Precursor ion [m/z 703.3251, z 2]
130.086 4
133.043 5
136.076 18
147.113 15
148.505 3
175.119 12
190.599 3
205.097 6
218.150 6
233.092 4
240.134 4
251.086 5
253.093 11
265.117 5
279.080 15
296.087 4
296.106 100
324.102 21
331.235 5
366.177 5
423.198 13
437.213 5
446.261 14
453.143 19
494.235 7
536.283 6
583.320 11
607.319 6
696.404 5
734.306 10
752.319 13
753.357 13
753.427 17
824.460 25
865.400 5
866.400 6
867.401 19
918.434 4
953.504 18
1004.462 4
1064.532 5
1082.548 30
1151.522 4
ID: C[Carbamidomethyl]YEEAGLHDIAK - 99%
Modifications: carbamidomethylation on C1
Monoisotopic mass: 1404.6344 Da
Precursor error: +0.9 ppm
Source protein: Cyclin delta-3 (KK1_013136, A0A151TID8)
Protein's organism: Cajanus cajan
Precursor neutral mass: 1404.636 Da
Residues the ladder does not order: C1-Y2
Annotation: 130.086 y1-NH3, 133.043 a1, 136.076 Imm-Y, 147.113 y1, 218.150 y2, 253.093 internal-HD, 296.106 a2, 324.102 b2, 331.235 y3, 366.177 internal-LHD, 423.198 internal-GLHD, 437.213 internal-HDIA, 446.261 y4, 453.143 b3, 583.320 y5, 696.404 y6, 753.427 y7, 824.460 y8, 953.504 y9, 1064.532 y10-H2O, 1082.548 y10

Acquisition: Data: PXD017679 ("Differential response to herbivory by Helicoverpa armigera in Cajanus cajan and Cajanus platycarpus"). The origin of the sample is Cajanus cajan. Leaf protein extraction, FASP digestion with trypsin, C18 stage-tip cleanup, LC-MS/MS on Q Exactive HF. Sample conditions: material: leaf. Cleavage enzyme: trypsin. Spectra from Q Exactive HF.